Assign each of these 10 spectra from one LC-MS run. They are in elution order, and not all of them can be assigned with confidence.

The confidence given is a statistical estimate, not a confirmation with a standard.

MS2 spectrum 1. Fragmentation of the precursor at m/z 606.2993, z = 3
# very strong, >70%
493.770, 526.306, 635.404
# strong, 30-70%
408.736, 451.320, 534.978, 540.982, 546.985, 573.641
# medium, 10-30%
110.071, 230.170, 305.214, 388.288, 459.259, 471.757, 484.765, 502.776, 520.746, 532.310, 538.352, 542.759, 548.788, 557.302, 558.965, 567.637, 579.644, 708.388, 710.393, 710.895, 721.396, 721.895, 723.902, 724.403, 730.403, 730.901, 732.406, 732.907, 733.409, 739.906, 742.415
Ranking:
- [TMTpro]-ARSQS[Phospho]TS[Phospho]PSK[TMTpro], fair
- [TMTpro]-ARS[Phospho]QSTS[Phospho]PSK[TMTpro], speculative
Protein's organism: Mus musculus
Fragment matches for the first candidate:
305.214,cleaved tag
408.736,b5-H3PO4++
451.320,y1+
459.259,b6-H3PO4++
538.352,y2+
542.759,b7-H3PO4++
573.641,precursor-H3PO4+++
635.404,y3+
730.403,b4-NH3+

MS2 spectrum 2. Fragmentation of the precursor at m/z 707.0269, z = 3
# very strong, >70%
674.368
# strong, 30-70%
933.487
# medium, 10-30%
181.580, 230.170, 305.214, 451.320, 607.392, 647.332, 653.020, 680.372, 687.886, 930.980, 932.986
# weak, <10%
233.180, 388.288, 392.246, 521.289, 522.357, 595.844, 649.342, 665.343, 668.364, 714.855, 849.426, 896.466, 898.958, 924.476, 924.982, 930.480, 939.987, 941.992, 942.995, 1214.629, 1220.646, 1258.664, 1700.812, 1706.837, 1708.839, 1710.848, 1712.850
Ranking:
- [TMTpro]-SEGS[Phospho]PSPRQESAAK[TMTpro], tentative
- [TMTpro]-SEGSPS[Phospho]PRQESAAK[TMTpro], speculative
- [TMTpro]-SEGSPSPRQES[Phospho]AAK[TMTpro], speculative
Fragment matches for the first candidate:
305.214,cleaved tag
392.246,b1+
451.320,y1+
521.289,b2+
522.357,y2+
595.844,y8++
647.332,b4-H3PO4+
674.368,precursor-H3PO4+++
687.886,y10++
714.855,b11-H3PO4++

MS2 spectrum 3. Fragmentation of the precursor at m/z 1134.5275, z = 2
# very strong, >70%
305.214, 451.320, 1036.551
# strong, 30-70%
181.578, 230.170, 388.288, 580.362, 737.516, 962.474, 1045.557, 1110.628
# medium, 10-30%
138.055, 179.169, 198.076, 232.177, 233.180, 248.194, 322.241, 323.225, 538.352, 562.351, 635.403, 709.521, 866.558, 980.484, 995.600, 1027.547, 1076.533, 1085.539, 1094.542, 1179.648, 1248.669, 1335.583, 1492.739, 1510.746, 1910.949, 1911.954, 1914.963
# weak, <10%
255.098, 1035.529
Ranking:
- [TMTpro]-K[TMTpro]EEDS[Phospho]S[Phospho]EDEK[TMTpro], firm
Cleavages seen: 6 of 9; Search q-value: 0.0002; Protein's organism: Mus musculus
Fragment matches:
305.214,cleaved tag
451.320,y1+
562.351,y2-H2O+
580.362,y2+
709.521,a1+
737.516,b1+
866.558,b2+
995.600,b3+
1085.539,precursor-H3PO4++
1110.628,b4+
1179.648,b5-H3PO4+

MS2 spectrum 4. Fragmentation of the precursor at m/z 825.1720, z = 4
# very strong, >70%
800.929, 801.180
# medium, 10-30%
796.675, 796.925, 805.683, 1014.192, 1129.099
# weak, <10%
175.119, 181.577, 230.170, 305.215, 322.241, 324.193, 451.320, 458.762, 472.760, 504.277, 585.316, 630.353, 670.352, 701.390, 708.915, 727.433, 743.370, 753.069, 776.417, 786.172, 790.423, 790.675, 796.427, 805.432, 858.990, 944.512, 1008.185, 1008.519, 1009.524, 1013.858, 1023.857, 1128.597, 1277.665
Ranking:
- [TMTpro]-ARDAPEPQGEEAVEGTRK[TMTpro]PS[Phospho]LSER, fair
- [TMTpro]-ARDAPEPQGEEAVEGT[Phospho]RK[TMTpro]PSLSER, speculative
- [TMTpro]-ARDAPEPQGEEAVEGTRK[TMTpro]PSLS[Phospho]ER, speculative
Protein's organism: Mus musculus
Fragment matches for the first candidate:
175.119,y1+
305.215,cleaved tag
324.193,b3++
472.760,b6++
504.277,y4+
585.316,b8++
630.353,b3-NH3+
670.352,y6-H3PO4+
701.390,b4-NH3+
708.915,y10-H3PO4++
944.512,b6+
1128.597,y18-H3PO4++

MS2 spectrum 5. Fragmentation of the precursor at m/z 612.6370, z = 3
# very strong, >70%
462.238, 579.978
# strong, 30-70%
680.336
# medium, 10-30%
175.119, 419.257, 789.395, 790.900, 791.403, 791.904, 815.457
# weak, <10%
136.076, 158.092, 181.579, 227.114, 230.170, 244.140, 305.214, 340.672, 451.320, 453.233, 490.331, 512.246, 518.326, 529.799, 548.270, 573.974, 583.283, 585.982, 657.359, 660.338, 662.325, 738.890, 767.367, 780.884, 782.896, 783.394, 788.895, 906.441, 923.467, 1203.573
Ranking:
- [TMTpro]-NVLS[Phospho]DSRPASYSR, firm
Cleavages seen: 7 of 12; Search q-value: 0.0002; Protein's organism: Mus musculus
Fragment matches:
136.076,imm(Y)
158.092,y1-NH3+
175.119,y1+
244.140,y2-H2O+
305.214,cleaved tag
340.672,y6++
419.257,b1+
453.233,y8-H2O++
462.238,y8++
490.331,a2+
512.246,y4+
518.326,b2+
529.799,b7-H3PO4++
579.978,precursor-H3PO4+++
583.283,y5+
657.359,b10-H3PO4++
660.338,y12-H3PO4++
662.325,y6-H2O+
680.336,y6+
738.890,b11-H3PO4++
815.457,b5-H3PO4+
906.441,y8-NH3+
923.467,y8+

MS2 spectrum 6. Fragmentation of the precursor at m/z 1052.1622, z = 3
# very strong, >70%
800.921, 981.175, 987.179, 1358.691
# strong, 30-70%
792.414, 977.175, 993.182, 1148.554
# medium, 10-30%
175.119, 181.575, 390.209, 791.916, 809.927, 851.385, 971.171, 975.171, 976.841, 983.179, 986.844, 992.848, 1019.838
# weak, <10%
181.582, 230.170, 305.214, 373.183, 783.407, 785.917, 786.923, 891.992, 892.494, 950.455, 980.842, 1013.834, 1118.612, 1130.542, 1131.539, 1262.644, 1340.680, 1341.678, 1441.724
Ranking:
- [TMTpro]-LREQGTESRSS[Phospho]T[Phospho]PLPTVSSSAENTR, tentative
- [TMTpro]-LREQGTESRS[Phospho]ST[Phospho]PLPTVSSSAENTR, speculative
- [TMTpro]-LREQGTES[Phospho]RSST[Phospho]PLPTVSSSAENTR, speculative
Fragment matches for the first candidate:
175.119,y1+
305.214,cleaved tag
373.183,y3-NH3+
390.209,y3+
851.385,y8+
950.455,y9+
1118.612,b7+
1130.542,y11-H2O+
1131.539,y11-H2O+ M+1
1148.554,y11+
1340.680,y13-H2O+
1341.678,y13-H2O+ M+1
1358.691,y13+
1441.724,y14-H3PO4+

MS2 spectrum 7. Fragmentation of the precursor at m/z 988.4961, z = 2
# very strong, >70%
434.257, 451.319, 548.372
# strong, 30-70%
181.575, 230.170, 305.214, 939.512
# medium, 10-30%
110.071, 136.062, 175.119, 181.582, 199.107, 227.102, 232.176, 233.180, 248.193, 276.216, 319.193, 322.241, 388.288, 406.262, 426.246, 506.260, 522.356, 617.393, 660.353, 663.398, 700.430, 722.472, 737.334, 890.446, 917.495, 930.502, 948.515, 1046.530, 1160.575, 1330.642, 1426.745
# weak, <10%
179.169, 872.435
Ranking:
- [TMTpro]-EPETGLDNTS[Phospho]PK[TMTpro], firm
Cleavages seen: 6 of 11; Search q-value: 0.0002; Protein's organism: Mus musculus
Fragment matches:
199.107,PE-CO internal
227.102,PE internal
305.214,cleaved tag
406.262,a1+
434.257,b1+
451.319,y1+
548.372,y2+
617.393,y3-H3PO4+
660.353,b3+
939.512,precursor-H3PO4++
1046.530,b7+
1160.575,b8+
1330.642,b10-H3PO4+

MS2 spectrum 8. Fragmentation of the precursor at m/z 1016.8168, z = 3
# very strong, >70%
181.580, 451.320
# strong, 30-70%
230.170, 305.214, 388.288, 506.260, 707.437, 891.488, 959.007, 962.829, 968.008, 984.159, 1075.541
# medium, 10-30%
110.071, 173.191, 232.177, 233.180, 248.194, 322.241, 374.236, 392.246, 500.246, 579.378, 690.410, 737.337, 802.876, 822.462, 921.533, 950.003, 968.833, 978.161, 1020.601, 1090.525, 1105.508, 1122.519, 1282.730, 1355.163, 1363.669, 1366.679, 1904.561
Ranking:
- [TMTpro]-SS[Phospho]GSGSSM[Oxidation]ADERVDYVVVDQQK[TMTpro], speculative
- [TMTpro]-SSGS[Phospho]GSSM[Oxidation]ADERVDYVVVDQQK[TMTpro], speculative
- [TMTpro]-SSGSGS[Phospho]SM[Oxidation]ADERVDYVVVDQQK[TMTpro], speculative
- [TMTpro]-SSGSGSS[Phospho]M[Oxidation]ADERVDYVVVDQQK[TMTpro], speculative
Fragment matches for the first candidate:
305.214,cleaved tag
392.246,b1+
451.320,y1+
500.246,DERV internal
579.378,y2+
690.410,y3-NH3+
707.437,y3+
822.462,y4+
891.488,y12++
921.533,y5+
984.159,precursor-H3PO4+++
1020.601,y6+
1122.519,b19-H3PO4++
1282.730,y8+

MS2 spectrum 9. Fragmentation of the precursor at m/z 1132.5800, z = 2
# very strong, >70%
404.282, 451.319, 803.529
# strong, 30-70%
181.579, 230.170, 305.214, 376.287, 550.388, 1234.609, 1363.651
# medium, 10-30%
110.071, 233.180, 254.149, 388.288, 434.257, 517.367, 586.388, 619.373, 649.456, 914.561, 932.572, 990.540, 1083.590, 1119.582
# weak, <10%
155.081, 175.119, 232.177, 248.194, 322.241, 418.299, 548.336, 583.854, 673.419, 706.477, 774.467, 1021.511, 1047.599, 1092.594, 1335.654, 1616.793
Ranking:
- [TMTpro]-VLS[Phospho]STSEEDEPGVVK[TMTpro], fair
- [TMTpro]-VLSS[Phospho]TSEEDEPGVVK[TMTpro], speculative
- [TMTpro]-VLSSTS[Phospho]EEDEPGVVK[TMTpro], speculative
Protein's organism: Mus musculus
Fragment matches for the first candidate:
155.081,PG internal
254.149,PGV internal
305.214,cleaved tag
376.287,a1+
404.282,b1+
451.319,y1+
517.367,b2+
550.388,y2+
586.388,b3-H3PO4+
649.456,y3+
673.419,b4-H3PO4+
706.477,y4+
774.467,b5-H3PO4+
803.529,y5+
914.561,y6-H2O+
932.572,y6+
990.540,b7-H3PO4+
1047.599,y7+
1083.590,precursor-H3PO4++
1119.582,b8-H3PO4+
1234.609,b9-H3PO4+
1363.651,b10-H3PO4+
1616.793,b13-H3PO4+

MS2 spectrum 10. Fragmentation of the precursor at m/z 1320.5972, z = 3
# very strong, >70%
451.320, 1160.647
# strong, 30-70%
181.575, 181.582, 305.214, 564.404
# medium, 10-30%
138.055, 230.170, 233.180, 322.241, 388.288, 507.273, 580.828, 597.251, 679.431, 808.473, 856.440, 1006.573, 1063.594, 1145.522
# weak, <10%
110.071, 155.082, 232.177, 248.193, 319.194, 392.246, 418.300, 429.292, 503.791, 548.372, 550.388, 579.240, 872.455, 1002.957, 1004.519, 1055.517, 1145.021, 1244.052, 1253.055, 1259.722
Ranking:
- [TMTpro]-SDSRASNS[Phospho]PEQSSC[Carbamidomethyl]LEGLDS[Phospho]EVPGPTEDLK[TMTpro], speculative
- [TMTpro]-SDSRASNS[Phospho]PEQSS[Phospho]C[Carbamidomethyl]LEGLDSEVPGPTEDLK[TMTpro], speculative
- [TMTpro]-SDSRASNS[Phospho]PEQS[Phospho]SC[Carbamidomethyl]LEGLDSEVPGPTEDLK[TMTpro], speculative
- [TMTpro]-SDS[Phospho]RASNS[Phospho]PEQSSC[Carbamidomethyl]LEGLDSEVPGPTEDLK[TMTpro], speculative
Fragment matches for the first candidate:
155.082,PG internal
305.214,cleaved tag
392.246,b1+
451.320,y1+
503.791,y6++
507.273,b2+
564.404,y2+
580.828,y8++
597.251,PGPTED internal
679.431,y3+
808.473,y4+
1006.573,y6+
1063.594,y7+
1160.647,y8+
1259.722,y9+

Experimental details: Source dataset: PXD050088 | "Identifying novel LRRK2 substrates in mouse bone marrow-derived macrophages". organism=Mus musculus. Recorded for this sample: material: bone marrow-derived macrophages. Digestion was done with trypsin. MS2 spectra: HCD, acquired on Orbitrap Eclipse.